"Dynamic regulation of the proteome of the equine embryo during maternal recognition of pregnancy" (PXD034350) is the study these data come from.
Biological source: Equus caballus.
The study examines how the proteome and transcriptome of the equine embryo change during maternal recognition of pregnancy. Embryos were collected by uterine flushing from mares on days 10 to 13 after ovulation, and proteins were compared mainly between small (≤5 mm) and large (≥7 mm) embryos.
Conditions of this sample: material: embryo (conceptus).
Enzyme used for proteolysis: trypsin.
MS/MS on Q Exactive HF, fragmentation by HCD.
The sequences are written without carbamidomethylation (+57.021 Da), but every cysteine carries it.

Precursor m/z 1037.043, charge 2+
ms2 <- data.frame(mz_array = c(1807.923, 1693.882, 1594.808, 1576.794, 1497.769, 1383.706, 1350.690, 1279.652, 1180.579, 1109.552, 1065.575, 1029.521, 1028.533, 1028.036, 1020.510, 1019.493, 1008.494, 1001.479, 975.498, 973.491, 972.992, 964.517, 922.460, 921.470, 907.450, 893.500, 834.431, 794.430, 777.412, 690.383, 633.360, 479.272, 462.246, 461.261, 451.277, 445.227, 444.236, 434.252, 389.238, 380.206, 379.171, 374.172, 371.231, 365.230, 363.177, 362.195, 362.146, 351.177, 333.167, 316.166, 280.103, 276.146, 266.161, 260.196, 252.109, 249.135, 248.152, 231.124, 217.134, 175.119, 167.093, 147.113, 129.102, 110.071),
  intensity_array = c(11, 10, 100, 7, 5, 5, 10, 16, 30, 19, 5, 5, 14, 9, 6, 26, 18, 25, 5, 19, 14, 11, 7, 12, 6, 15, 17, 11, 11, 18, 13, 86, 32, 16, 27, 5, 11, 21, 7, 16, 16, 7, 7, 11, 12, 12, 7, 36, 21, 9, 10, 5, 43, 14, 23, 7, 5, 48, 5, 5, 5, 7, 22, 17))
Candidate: KHNVPFAVATSSGSGPFELK
Posterior probability: 99%
Modifications: none
Backbone bonds with an ion: 18 of 19
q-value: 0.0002
Source protein: Pseudouridine 5'-phosphatase (PUDP, F6Q1R8)
Neutral mass: 2072.071 Da
Residues whose order the peaks leave open: P16-F17
What each peak is: 1594.808 is y16; 479.272 is b4; 266.161 is b2; 351.177 is internal HNV; 462.246 is b4-NH3; 1180.579 is y12; 451.277 is a4; 252.109 is internal HN; 129.102 is y1-H2O; 1109.552 is y11; 973.491 is y19(2+) iso1; 1008.494 is y10; 690.383 is y6; 834.431 is y8; 110.071 is immonium H; 380.206 is b3; 1279.652 is y13; 461.261 is b4-H2O; 893.500 is b8; 1028.533 is precursor-NH3(2+); 260.196 is y2; 972.992 is y19(2+); 633.360 is y5; 362.195 is b3-H2O; 363.177 is b3-NH3; 921.470 is y9; 794.430 is b7; 1807.923 is y18; 777.412 is y7; 1693.882 is y17; 1350.690 is y14; 316.166 is internal PFA; 1028.036 is precursor-H2O(2+); 147.113 is y1; 374.172 is internal PFE; 371.231 is y3-H2O; 1576.794 is y16-H2O; 389.238 is y3; 249.135 is b2-NH3; 907.450 is b18(2+); 1497.769 is y15; 248.152 is b2-H2O; 1065.575 is b10; 1383.706 is b14